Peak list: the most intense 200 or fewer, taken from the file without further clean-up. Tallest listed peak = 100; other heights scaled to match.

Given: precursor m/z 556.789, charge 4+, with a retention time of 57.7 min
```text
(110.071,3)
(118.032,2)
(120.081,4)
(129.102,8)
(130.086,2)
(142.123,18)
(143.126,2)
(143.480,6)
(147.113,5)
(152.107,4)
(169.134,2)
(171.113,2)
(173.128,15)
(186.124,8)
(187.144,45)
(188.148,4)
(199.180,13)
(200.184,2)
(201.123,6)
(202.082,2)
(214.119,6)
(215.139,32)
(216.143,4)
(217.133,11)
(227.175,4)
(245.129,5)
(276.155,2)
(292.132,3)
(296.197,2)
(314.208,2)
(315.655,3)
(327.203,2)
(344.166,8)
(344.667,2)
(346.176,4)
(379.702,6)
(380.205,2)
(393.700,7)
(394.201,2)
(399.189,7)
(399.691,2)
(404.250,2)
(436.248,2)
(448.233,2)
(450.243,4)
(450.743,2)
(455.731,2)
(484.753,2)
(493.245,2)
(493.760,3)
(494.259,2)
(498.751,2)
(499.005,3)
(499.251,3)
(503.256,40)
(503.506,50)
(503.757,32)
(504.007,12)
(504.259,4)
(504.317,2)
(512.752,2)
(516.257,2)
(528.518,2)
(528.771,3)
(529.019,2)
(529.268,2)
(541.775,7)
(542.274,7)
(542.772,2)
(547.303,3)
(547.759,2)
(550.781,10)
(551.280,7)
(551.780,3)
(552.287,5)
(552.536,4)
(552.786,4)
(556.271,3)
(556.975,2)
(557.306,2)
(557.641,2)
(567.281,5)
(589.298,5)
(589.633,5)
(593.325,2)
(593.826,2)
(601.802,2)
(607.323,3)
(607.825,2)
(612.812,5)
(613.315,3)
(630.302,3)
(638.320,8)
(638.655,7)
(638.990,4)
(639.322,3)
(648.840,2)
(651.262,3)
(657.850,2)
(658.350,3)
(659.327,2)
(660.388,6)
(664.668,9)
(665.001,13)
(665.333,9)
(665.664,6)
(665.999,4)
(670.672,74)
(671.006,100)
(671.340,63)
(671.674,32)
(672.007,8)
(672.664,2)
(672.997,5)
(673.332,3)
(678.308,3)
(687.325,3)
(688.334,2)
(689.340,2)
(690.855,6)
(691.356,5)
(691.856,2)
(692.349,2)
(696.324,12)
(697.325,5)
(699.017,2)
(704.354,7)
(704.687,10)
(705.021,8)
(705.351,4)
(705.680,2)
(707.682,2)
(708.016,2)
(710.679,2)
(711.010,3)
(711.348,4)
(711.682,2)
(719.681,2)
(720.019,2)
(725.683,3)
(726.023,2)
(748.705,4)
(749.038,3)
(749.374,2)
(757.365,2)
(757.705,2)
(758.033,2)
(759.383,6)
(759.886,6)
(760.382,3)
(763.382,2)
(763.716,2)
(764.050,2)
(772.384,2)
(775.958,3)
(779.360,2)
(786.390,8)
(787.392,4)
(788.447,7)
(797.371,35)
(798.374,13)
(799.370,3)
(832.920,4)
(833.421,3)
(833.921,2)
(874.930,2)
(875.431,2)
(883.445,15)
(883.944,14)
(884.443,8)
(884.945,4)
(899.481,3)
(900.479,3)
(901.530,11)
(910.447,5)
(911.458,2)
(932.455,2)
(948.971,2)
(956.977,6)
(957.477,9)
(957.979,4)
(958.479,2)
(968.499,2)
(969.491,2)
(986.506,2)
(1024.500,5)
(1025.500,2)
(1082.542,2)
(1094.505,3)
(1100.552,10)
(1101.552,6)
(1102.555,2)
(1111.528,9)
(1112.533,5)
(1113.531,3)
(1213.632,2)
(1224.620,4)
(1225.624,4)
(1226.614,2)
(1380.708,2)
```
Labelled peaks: 147.113 y1 | 276.155 y2 | 404.250 y3 | 567.281 y4 | 696.324 y5 | 797.371 y6 | 399.189 y6^2 | 910.447 y7 | 455.731 y7^2 | 1024.500 y8 | 512.752 y8^2 | 1111.528 y9 | 1224.620 y10 | 612.812 y10^2 | 1380.708 y12 | 690.855 y12^2 | 759.383 y13^2 | 832.920 y14^2 | 883.445 y15^2 | 589.298 y15^3 | 956.977 y16^2 | 638.320 y16^3 | 670.672 y17^3 | 503.256 y17^4 | 704.354 y18^3 | 528.518 y18^4 | 215.139 b2 | 657.850 b12^2 | 129.102 y1-H2O | 130.086 y1-NH3 | 678.308 y5-H2O | 779.360 y6-H2O | 1094.505 y9-NH3 | 547.759 y9-NH3^2 | 874.930 y15-NH3^2 | 648.840 b12-H2O^2 | 187.144 a2 | 552.536 prec-NH3^4 | 346.176 int(TPF) | 493.245 int(PFTF) | 630.302 int(PFTFH) | 687.325 int(PFTFHG) | 110.071 imm(H) | 120.081 imm(F) | 188.148 a2+i | 216.143 b2+i | 399.691 y6^2+i | 503.506 y17^4+i | 503.757 y17^4+2i | 504.007 y17^4+3i | 528.771 y18^4+i | 529.019 y18^4+2i | 529.268 y18^4+3i | 552.786 prec-NH3^4+i | 589.633 y15^3+i | 613.315 y10^2+i | 638.655 y16^3+i | 638.990 y16^3+2i | 639.322 y16^3+3i | 658.350 b12^2+i | 671.006 y17^3+i | 671.340 y17^3+2i | 671.674 y17^3+3i | 688.334 int(PFTFHG)+i | 689.340 int(PFTFHG)+2i | 691.356 y12^2+i | 691.856 y12^2+2i | 697.325 y5+i | 704.687 y18^3+i | 705.021 y18^3+2i | 705.351 y18^3+3i | 759.886 y13^2+i | 760.382 y13^2+2i | 798.374 y6+i | 799.370 y6+2i | 833.421 y14^2+i | 833.921 y14^2+2i | 875.431 y15-NH3^2+i | 883.944 y15^2+i | 884.443 y15^2+2i | 884.945 y15^2+3i | 911.458 y7+i | 957.477 y16^2+i | 957.979 y16^2+2i | 958.479 y16^2+3i | 1025.500 y8+i | 1112.533 y9+i | 1113.531 y9+2i | 1225.624 y10+i
Best match: ITPFTFHGVISNITEM(+31.99)KEK
Confidence: 90%
Not ruled out: none in contention
Mods: dioxidation on M16 | Backbone bonds with an ion: 17 of 18 | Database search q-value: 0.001 | Protein: Zinc finger protein sdc-3 (sdc-3, P34706) | Position in protein: 1910-1928 | Species: Caenorhabditis elegans | Measured neutral mass: 2223.127 Da | Order not shown by the fragments: G8-V9

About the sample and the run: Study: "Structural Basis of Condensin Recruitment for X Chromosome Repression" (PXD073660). The sample was obtained from Caenorhabditis elegans. The sample: treatment: BS3 cross-linking; dose: 0.5 mM BS3; extract: in-gel trypsin digest of cross-linked bands. The digesting enzyme was trypsin. Spectra were acquired on Orbitrap Ascend.